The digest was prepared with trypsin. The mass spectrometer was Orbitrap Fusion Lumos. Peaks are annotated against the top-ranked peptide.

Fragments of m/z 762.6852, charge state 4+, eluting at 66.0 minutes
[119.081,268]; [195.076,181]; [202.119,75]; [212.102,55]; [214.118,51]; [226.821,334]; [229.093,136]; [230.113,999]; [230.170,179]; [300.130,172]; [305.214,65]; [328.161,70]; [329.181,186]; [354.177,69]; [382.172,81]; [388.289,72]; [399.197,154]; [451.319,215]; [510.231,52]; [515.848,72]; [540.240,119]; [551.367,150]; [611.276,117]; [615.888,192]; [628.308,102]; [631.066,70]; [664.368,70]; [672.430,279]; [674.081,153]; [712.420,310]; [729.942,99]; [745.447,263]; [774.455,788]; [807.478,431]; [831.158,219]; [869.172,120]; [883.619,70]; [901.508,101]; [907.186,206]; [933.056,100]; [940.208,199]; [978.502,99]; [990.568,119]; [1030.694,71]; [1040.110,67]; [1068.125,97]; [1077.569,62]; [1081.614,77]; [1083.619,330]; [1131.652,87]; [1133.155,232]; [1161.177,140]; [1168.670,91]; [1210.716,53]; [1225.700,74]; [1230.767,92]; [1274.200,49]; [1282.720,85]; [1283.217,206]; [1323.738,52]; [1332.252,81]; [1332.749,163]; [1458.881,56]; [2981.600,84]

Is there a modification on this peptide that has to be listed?
Yes: a TMTpro tag on K12, a TMTpro tag on K18 and a TMTpro tag on K19.

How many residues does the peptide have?
Residues: 19.

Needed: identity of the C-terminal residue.
Lysine, written K.

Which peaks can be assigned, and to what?
| m/z | ion |
|---|---|
| 451.319 | y1+ |
| 883.619 | y2+ |
| 1030.694 | y3+ |
| 515.848 | y3++ |
| 551.367 | y4++ |
| 1230.767 | y5+ |
| 615.888 | y5++ |
| 672.430 | y6++ |
| 1458.881 | y7+ |
| 729.942 | y7++ |
| 631.066 | y8+++ |
| 674.081 | y9+++ |
| 1068.125 | y10++ |
| 712.420 | y10+++ |
| 745.447 | y11+++ |
| 1161.177 | y12++ |
| 774.455 | y12+++ |
| 1210.716 | y13++ |
| 807.478 | y13+++ |
| 831.158 | y14+++ |
| 869.172 | y15+++ |
| 907.186 | y16+++ |
| 940.208 | y17+++ |
| 230.113 | b2+ |
| 329.181 | b3+ |
| 628.308 | b6+ |
| 212.102 | b2-H2O+ |
| 540.240 | b5-NH3+ |
| 611.276 | b6-NH3+ |
| 202.119 | a2+ |
| 214.118 | int VN |
| 229.093 | int NN |
| 300.130 | int NNA |
| 328.161 | int VNN |
| 399.197 | int VNNA |
| 305.214 | intact tag |

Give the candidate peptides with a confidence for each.
TQVNNAVSVDEK[+304.2071]DIEAFK[+304.2071]K[+304.2071] (confident)

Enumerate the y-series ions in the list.
y1, y2, y3, y4, y5, y6, y7, y8, y9, y10, y11, y12, y13, y14, y15, y16 and y17.